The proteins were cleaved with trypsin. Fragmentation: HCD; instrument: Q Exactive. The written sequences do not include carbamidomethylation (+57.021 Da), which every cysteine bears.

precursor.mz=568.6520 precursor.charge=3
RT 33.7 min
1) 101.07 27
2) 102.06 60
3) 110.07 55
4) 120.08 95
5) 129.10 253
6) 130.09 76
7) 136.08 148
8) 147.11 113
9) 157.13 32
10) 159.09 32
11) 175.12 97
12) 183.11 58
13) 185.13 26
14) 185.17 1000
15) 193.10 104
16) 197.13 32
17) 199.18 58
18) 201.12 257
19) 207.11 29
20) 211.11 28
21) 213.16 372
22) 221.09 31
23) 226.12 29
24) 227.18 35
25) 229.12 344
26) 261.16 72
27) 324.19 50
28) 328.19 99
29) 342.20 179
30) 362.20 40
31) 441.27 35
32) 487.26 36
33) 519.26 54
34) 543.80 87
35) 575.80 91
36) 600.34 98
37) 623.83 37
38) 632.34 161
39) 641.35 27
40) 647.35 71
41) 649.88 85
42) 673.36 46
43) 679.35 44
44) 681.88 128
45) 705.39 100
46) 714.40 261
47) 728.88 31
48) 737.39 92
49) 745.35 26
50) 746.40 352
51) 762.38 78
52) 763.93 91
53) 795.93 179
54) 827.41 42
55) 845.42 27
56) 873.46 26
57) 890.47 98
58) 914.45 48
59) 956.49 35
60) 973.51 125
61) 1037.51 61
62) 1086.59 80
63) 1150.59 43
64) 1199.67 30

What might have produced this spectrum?
IVEVLLM[Oxidation]KDRETNK
Certainty: 0.99

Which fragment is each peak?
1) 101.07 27 unknown
2) 102.06 60 Imm-E
3) 110.07 55 unknown
4) 120.08 95 unknown
5) 129.10 253 y1-H2O
6) 130.09 76 y1-NH3
7) 136.08 148 unknown
8) 147.11 113 y1
9) 157.13 32 unknown
10) 159.09 32 unknown
11) 175.12 97 unknown
12) 183.11 58 unknown
13) 185.13 26 unknown
14) 185.17 1000 a2
15) 193.10 104 unknown
16) 197.13 32 unknown
17) 199.18 58 internal LL-CO
18) 201.12 257 internal VE-CO
19) 207.11 29 unknown
20) 211.11 28 internal VE-H2O
21) 213.16 372 b2
22) 221.09 31 unknown
23) 226.12 29 unknown
24) 227.18 35 internal LL
25) 229.12 344 internal VE
26) 261.16 72 y2
27) 324.19 50 b3-H2O
28) 328.19 99 internal VEV
29) 342.20 179 b3
30) 362.20 40 y3
31) 441.27 35 b4
32) 487.26 36 y8-CH4SO 2+
33) 519.26 54 y8 2+
34) 543.80 87 y9-CH4SO 2+
35) 575.80 91 y9 2+
36) 600.34 98 y10-CH4SO 2+
37) 623.83 37 y10-NH3 2+
38) 632.34 161 y10 2+
39) 641.35 27 unknown
40) 647.35 71 y5
41) 649.88 85 y11-CH4SO 2+
42) 673.36 46 y11-NH3 2+
43) 679.35 44 unknown
44) 681.88 128 y11 2+
45) 705.39 100 unknown
46) 714.40 261 y12-CH4SO 2+
47) 728.88 31 unknown
48) 737.39 92 y12-H2O 2+
49) 745.35 26 y6-NH3
50) 746.40 352 y12 2+
51) 762.38 78 y6
52) 763.93 91 y13-CH4SO 2+
53) 795.93 179 y13 2+
54) 827.41 42 unknown
55) 845.42 27 unknown
56) 873.46 26 unknown
57) 890.47 98 y7
58) 914.45 48 unknown
59) 956.49 35 unknown
60) 973.51 125 y8-CH4SO
61) 1037.51 61 y8
62) 1086.59 80 y9-CH4SO
63) 1150.59 43 y9
64) 1199.67 30 y10-CH4SO